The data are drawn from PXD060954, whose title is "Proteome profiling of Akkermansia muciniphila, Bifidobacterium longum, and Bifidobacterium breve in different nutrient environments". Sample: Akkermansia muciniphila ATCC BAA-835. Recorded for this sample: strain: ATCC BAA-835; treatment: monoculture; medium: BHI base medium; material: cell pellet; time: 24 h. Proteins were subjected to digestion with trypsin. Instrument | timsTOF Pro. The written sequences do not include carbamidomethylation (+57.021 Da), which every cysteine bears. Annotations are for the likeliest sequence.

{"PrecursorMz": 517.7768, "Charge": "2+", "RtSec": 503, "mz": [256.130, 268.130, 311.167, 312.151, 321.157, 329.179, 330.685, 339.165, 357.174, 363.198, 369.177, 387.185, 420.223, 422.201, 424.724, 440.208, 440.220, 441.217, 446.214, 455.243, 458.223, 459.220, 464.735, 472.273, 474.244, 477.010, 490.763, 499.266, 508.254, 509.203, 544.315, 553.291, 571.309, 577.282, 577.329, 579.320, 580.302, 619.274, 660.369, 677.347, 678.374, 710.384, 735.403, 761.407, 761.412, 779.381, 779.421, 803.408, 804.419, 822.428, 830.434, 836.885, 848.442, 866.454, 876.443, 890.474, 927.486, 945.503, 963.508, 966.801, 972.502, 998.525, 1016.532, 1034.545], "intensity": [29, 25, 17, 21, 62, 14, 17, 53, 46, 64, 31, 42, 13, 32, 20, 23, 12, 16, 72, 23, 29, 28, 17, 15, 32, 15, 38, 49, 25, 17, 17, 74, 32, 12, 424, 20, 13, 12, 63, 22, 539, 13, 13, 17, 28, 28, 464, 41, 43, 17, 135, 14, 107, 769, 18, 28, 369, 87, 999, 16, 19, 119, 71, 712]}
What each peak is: 256.130 (b3+) | 329.179 (a4+) | 330.685 (y6-H2O++) | 339.165 (b4-H2O+) | 357.174 (b4+) | 363.198 (y3+) | 387.185 (internal-PSTT) | 424.724 (y8-H2O++) | 440.208 (b5-H2O+) | 458.223 (b5+) | 553.291 (b6-H2O+) | 571.309 (b6+) | 577.329 (y5+) | 660.369 (y6-H2O+) | 678.374 (y6+) | 761.412 (y7-H2O+) | 779.421 (y7+) | 848.442 (y8-H2O+) | 866.454 (y8+) | 945.503 (y9-H2O+) | 963.508 (y9+) | 1034.545 (prec+)
Match: APSTTITTSR (prob. 99%)
Mods: none
Share of listed intensity explained: 74%
Bond coverage: 7 of 9
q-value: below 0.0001
Residues whose order the peaks leave open: T8-R10